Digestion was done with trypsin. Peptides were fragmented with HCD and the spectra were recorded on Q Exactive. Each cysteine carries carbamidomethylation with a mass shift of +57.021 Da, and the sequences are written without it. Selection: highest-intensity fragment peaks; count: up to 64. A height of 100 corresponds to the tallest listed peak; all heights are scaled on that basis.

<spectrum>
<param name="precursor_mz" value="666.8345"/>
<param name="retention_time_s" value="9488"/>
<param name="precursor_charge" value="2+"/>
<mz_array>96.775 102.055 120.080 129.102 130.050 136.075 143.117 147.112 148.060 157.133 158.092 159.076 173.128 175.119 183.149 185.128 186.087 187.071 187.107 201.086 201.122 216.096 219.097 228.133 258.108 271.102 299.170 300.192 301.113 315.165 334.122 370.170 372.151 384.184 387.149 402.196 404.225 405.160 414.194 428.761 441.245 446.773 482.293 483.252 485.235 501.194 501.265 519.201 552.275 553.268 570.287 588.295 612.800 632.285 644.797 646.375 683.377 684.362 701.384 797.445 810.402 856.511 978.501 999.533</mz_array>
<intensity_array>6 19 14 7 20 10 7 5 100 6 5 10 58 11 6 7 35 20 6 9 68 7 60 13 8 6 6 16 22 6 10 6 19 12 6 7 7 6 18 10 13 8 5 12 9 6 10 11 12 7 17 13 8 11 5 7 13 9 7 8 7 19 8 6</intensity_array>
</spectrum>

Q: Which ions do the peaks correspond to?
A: 148.060 [y1+ +E] | 219.097 [y2+ +A] | 334.122 [y3+ +D] | 405.160 [y4+ +A] | 519.201 [y5+ +N] | 632.285 [y6+ +I] | 201.122 [b2+ +SI] | 300.192 [b3+ +V] | 501.265 [b5+ +SN] | 588.295 [b6+ +S] | 701.384 [b7+ +I] | 999.533 [b10+ +INA] | 130.050 [y1-H2O+] | 201.086 [y2-H2O+] | 387.149 [y4-H2O+] | 501.194 [y5-H2O+] | 483.252 [b5-H2O+] | 570.287 [b6-H2O+] | 797.445 [b8-NH3+] | 173.128 [a2+] | 158.092 [int NA-CO] | 159.076 [int AD-CO] | 186.087 [int NA] | 187.071 [int AD] | 187.107 [int VS] | 228.133 [int IN] | 258.108 [int ADA] | 299.170 [int INA] | 301.113 [int NAD] | 315.165 [int NSI] | 372.151 [int NADA] | 402.196 [int SNSI] | 414.194 [int INAD] | 102.055 [imm E]

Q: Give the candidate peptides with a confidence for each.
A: SIVSNSIINADAE (confident)

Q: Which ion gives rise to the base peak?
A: The peak at m/z 148.060 is assigned to y1+, which represents the last residue (E), charge 1+.

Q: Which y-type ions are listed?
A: y1, y2, y3, y4, y5 and y6.